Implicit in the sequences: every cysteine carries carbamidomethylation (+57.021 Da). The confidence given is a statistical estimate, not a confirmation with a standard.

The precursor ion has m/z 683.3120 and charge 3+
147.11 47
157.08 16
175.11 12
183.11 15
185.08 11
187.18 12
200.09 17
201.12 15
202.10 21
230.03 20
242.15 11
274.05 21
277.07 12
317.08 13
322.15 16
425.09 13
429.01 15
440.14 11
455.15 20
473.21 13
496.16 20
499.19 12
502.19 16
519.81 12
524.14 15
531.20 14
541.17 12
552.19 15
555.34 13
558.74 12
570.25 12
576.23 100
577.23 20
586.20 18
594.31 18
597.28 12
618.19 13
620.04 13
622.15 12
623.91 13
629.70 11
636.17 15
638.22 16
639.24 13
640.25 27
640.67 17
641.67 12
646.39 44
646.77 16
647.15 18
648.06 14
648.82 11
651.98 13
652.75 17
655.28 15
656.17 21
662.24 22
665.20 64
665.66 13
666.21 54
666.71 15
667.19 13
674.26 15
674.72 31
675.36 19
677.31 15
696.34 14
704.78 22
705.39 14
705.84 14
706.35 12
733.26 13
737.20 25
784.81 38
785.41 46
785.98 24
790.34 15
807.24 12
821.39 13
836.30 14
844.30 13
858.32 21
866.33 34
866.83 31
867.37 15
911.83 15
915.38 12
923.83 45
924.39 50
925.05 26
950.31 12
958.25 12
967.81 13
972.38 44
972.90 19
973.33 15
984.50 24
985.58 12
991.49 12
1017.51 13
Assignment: NSDYCEYLRPPIDSYR - confident
Calculated monoisotopic mass: 2046.9105 Da | Precursor mass error: +1.8 ppm | Bond coverage: 8 of 15 | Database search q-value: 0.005 | Protein match: Patatin-like phospholipase domain-containing protein 7 (Pnpla7, A2AJ88) | Location: 1186-1201 | Species: Mus musculus | Residues the ladder does not order: N1-S2, E6-Y7, R9-D13, S14-Y15
What each peak is:
175.11,y(1)
425.09,y(3)
502.19,y(8)(2+)
558.74,y(9)(2+)
704.78,y(11)(2+)
784.81,y(12)(2+)
866.33,y(13)(2+)
924.39,y(14)(2+)
202.10,b(2)
317.08,b(3)
622.15,b(5)-H2O
640.25,b(5) or y(10)(2+)

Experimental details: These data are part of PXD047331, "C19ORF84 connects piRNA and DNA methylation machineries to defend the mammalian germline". The sample was sourced from Mus musculus. The proteins had been digested by trypsin. The spectra come from Orbitrap Fusion Lumos, and fragmentation was by HCD. Expect fragment mass errors of up to 0.5 m/z.